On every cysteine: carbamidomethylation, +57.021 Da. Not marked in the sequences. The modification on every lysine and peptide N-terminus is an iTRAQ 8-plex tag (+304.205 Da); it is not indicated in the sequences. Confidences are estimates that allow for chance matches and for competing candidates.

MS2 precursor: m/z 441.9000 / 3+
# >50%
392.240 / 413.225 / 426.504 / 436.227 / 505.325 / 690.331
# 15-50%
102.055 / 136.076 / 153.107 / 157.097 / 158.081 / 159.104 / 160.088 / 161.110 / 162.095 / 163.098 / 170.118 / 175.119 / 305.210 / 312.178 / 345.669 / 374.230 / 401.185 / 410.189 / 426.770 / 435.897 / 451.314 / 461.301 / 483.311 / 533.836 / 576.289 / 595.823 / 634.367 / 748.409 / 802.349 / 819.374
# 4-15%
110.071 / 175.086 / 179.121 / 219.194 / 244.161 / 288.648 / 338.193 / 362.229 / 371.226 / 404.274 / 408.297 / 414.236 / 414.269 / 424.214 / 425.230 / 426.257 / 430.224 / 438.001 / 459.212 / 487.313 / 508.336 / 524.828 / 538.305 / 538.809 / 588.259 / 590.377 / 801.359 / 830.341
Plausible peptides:
1. SIENYTHR | confident, 99%
Molecular formula: C50[13C]7H90N17[15N]O18
Bonds covered: 7 of 7
From protein: RNA helicase (PTTT1_LOCUS9386, A0A8J9S1R7)
Protein positions: 396-403
Protein's organism: Phaeodactylum tricornutum
Residues the ladder does not order: none
Explained peaks:
immonium E	102.055
immonium H	110.071
immonium Y	136.076
y1	175.119
y4++	288.648
cleaved tag	305.210
y2	312.178
y5++	345.669
b1	392.240
y6-H2O++	401.185
y6++	410.189
y3	413.225
precursor-H2O+++	435.897
precursor-NH3+++	436.227
b2-H2O	487.313
b2	505.325
y4	576.289
b3	634.367
y5	690.331
b4	748.409
y6-H2O	801.359
y6-NH3	802.349
y6	819.374

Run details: The biological source of the sample is Phaeodactylum tricornutum. Sample details: material: cells. Cleavage enzyme: trypsin. Note that the instrument was LTQ Orbitrap Velos.